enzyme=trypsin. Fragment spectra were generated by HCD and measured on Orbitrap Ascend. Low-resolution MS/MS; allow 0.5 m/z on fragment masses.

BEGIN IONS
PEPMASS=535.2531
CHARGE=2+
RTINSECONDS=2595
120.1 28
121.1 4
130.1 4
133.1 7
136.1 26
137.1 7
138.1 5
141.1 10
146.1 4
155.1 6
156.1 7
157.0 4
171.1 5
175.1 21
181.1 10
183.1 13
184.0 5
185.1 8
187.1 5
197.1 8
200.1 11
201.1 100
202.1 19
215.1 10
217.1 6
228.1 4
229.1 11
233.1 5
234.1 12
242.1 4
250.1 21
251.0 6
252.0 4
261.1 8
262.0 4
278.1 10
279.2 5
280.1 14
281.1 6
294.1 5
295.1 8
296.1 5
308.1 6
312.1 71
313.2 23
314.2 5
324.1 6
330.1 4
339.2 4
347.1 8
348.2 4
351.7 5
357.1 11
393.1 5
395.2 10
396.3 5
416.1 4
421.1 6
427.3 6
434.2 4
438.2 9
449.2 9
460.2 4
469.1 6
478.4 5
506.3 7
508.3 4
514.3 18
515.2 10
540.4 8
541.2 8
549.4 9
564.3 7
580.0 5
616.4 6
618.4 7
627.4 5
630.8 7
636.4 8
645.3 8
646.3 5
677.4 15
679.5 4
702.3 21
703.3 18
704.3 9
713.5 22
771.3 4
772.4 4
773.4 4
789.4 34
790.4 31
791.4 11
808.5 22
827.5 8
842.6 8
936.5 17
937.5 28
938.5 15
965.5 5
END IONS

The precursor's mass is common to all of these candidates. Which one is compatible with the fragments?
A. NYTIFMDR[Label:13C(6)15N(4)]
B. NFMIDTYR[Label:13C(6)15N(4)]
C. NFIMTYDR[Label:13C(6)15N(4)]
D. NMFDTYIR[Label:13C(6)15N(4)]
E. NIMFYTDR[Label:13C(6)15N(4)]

Choose B, NFMIDTYR[Label:13C(6)15N(4)].

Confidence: 0.99
Marked peaks: y1+ 185.1 | y3+ 449.2 | y4+ 564.3 | y5+ 677.4 | y6+ 808.5 | b3+ 393.1 | b4+ 506.3 | y7-H2O+ 937.5 | a2+ 234.1 | immonium F 120.1 | immonium Y 136.1 | y7-H2O+ isotope 938.5